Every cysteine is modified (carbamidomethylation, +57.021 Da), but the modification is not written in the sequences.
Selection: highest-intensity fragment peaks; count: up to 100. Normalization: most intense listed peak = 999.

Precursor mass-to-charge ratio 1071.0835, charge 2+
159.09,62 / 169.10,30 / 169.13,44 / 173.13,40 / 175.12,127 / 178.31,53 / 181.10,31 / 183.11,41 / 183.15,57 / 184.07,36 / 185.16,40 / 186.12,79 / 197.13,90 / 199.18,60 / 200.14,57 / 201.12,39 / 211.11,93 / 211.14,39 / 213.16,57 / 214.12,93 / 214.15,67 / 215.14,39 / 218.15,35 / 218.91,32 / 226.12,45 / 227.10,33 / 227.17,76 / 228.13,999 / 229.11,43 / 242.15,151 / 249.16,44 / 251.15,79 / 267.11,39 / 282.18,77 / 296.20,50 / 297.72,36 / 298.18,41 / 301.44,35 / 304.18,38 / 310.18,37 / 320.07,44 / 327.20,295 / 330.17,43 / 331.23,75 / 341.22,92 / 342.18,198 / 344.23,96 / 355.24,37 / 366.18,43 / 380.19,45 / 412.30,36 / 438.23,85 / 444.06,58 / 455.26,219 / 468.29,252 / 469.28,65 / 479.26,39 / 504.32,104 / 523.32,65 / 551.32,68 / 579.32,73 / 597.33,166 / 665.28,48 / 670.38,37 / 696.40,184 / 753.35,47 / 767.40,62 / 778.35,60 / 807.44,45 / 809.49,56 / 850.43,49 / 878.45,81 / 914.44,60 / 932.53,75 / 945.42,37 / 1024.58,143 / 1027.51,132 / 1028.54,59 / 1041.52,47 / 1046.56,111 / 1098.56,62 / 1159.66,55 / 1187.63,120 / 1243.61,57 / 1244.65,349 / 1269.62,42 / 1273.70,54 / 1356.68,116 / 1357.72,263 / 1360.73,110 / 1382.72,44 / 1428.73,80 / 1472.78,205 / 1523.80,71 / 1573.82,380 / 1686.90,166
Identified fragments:
* 185.16 = int. IV-CO
* 186.12 = int. NV-CO
* 197.13 = int. IT-H2O
* 200.14 = a2
* 201.12 = y2-NH3
* 211.11 = b2-NH3
* 213.16 = int. IV
* 214.12 = int. NV
* 214.15 = int. QI-CO
* 215.14 = int. IT
* 218.15 = y2
* 228.13 = b2
* 242.15 = int. QI
* 251.15 = int. HL
* 267.11 = int. EH
* 310.18 = b3-NH3
* 327.20 = b3
* 330.17 = int. ITD
* 331.23 = y3
* 341.22 = int. VQI
* 342.18 = int. NVQ
* 366.18 = int. VEH
* 380.19 = int. EHL
* 438.23 = b4-NH3
* 455.26 = b4
* 468.29 = y4
* 479.26 = int. IVEH
* 551.32 = b5-NH3
* 579.32 = y5-H2O
* 597.33 = y5
* 670.38 = y12-H2O++
* 696.40 = y6
* 809.49 = y7
* 1024.58 = y9
* 1187.63 = y10
* 1244.65 = y11
* 1428.73 = b13-NH3
* 1472.78 = y13
* 1573.82 = y14
* 1686.90 = y15
Best hit: LNVQITDLGYSQIVEHLAK, probability 0.99
Calculated mass: 2140.1528 Da
Precursor error: -0.2 ppm
Backbone bonds with an ion: 14 of 18
Neutral mass: 2140.152 Da
Order not fixed by the main ion series: L1-N2, D7-L8, S11-Q12, A18-K19

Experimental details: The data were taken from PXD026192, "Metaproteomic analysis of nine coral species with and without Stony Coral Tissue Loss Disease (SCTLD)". Recorded for this sample: organism: Meandrina meandrites; material: coral nubbin (tissue with skeleton). The peptides come from proteins digested with trypsin. Acquisition was done on Orbitrap Fusion Lumos.